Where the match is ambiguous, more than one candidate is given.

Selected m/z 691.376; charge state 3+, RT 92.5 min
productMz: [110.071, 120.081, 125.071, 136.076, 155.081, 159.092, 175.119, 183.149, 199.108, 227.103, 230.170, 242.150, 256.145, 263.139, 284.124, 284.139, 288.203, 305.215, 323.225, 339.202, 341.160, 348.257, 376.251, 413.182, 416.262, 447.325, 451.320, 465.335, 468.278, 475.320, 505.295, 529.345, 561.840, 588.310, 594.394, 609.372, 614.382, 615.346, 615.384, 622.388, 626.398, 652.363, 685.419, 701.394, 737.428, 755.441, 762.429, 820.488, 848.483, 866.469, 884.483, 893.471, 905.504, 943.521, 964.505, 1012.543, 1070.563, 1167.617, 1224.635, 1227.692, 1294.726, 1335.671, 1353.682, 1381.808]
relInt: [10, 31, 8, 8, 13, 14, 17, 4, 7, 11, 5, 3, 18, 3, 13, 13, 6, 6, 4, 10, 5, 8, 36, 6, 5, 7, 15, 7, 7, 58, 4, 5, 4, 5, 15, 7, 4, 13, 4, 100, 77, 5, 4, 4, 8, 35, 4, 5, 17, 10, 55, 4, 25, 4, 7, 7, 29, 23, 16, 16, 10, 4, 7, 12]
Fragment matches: 175.119 = y1 +R; 288.203 = y2 +L; 416.262 = y3 +Q; 529.345 = y4 +L; 626.398 = y5 +P; 755.441 = y6 +E; 884.483 = y7 +E; 1070.563 = y8 +W; 1167.617 = y9 +P; 1224.635 = y10 +G; 1353.682 = y11 +E; 376.251 = b1 +(tmtpro)-A; 475.320 = b2 +V; 622.388 = b3 +F; 848.483 = b5 +PE; 905.504 = b6 +G; 609.372 = y5-NH3; 737.428 = y6-H2O; 866.469 = y7-H2O; 1335.671 = y11-H2O; 348.257 = a1; 447.325 = a2; 594.394 = a3; 820.488 = a5; 155.081 = internal GP; 199.108 = internal PE-CO; 227.103 = internal PE; 242.150 = internal LQ; 256.145 = internal PW-CO; 284.124 = internal PEG; 284.139 = internal PW; 339.202 = internal PLQ; 341.160 = internal GPW; 413.182 = internal PWE; 120.081 = immonium F; 159.092 = immonium W; 305.215 = tag ion
Candidates, best first:
1) (tmtpro)-AVFPEGPWEEPLQLR - 99%
PTMs: a TMTpro tag on the N-terminus | Bond coverage: 14 of 14 | Precursor neutral mass: 2071.106 Da | Order taken from the database: none

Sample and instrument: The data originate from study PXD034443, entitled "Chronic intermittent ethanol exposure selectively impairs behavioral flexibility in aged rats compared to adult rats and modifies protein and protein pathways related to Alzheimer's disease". The specimen is from Rattus norvegicus. Conditions of this sample: material: hippocampus; time: young adult (8 weeks old at start); tmt mix: ethanol gavage and water gavage rats; fraction: 24. Protein digestion was performed with trypsin. These spectra were measured on Q Exactive HF.